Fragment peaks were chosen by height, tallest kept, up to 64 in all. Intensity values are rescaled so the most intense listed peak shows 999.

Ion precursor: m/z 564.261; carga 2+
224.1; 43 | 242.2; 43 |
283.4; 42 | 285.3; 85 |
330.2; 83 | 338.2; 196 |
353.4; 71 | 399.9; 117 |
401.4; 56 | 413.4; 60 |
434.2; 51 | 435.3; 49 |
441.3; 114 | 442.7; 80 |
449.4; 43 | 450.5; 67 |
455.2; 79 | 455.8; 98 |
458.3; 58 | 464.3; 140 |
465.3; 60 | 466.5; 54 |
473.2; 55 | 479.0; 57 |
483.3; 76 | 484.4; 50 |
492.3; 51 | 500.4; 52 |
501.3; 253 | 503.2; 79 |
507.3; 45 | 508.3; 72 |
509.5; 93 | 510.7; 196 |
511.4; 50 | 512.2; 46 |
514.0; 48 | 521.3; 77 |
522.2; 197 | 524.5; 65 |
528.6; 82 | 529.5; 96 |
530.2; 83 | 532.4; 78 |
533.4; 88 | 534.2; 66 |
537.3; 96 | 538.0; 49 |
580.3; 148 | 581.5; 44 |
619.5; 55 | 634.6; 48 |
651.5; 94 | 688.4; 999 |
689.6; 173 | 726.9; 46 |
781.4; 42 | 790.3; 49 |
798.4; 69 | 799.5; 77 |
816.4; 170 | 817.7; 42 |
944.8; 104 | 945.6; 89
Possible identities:
1) AEEM(ox)AAK(carb)YR (0.85)
Calculated mass: 1126.5077 Da | Share of listed intensity explained: 20% | Cleavages seen: 6 of 8 | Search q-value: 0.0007 | Neutral mass: 1126.507 Da | Residues whose order the peaks leave open: A1-E2, Y8-R9
Ion assignments: 330.2 b3, 338.2 y2, 399.9 y6(2+), 464.3 y7(2+), 492.3 y3-NH3, 509.5 y3, 530.2 b5-H2O, 580.3 y4, 581.5 y4 M+1, 651.5 y5, 781.4 y6-NH3, 790.3 b7, 798.4 y6

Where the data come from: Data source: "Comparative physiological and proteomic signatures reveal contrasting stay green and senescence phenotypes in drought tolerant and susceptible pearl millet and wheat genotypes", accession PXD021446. Organisms in this study: Triticum aestivum and [Pennisetum] glaucum subsp. monodii. Sample conditions: extract: total protein, SDS-PAGE pre-fractionated, in-gel tryptic digest. Digestion protease: trypsin. The mass spectrometer used was LTQ Orbitrap Elite, with CID as the fragmentation method. Fragment tolerance: 0.5 m/z.